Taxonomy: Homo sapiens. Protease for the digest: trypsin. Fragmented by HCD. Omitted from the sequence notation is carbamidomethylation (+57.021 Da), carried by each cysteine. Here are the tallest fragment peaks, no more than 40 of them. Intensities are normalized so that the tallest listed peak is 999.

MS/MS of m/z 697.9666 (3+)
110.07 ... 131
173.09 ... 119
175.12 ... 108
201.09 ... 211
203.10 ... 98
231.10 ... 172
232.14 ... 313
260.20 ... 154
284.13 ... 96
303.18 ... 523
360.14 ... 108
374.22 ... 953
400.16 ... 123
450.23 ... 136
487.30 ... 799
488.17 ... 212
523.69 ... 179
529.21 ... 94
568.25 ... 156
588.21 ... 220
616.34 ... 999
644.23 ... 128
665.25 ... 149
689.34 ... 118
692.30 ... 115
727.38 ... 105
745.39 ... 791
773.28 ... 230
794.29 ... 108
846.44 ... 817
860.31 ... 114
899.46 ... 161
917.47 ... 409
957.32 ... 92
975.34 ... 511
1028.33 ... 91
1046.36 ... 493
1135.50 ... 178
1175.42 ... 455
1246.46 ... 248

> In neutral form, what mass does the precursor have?
With 1.00728 as the proton mass, (m/z − 1.00728) × 3 = 2090.878 Da.

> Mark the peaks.
110.07 immonium H, 173.09 int(AT), 175.12 y1, 201.09 int(AE), 203.10 int(TQ[Deamidated]-CO), 231.10 int(TQ[Deamidated]), 232.14 y2, 303.18 y3, 360.14 int(TQ[Deamidated]E), 374.22 y4, 400.16 b3, 450.23 y9-H2O 2+, 487.30 y5, 488.17 b8 2+, 523.69 b9 2+, 529.21 b4, 588.21 b10 2+, 616.34 y6, 644.23 b5, 665.25 b12-H2O 2+, 727.38 y7-H2O, 745.39 y7, 773.28 b6, 794.29 b14-H2O 2+, 846.44 y8, 860.31 b7, 899.46 y9-H2O, 917.47 y9, 957.32 b8-H2O, 975.34 b8, 1175.42 b10, 1246.46 b11

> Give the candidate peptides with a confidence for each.
FDHEDESDAEATQ[Deamidated]ELAAGR (prob. 99%)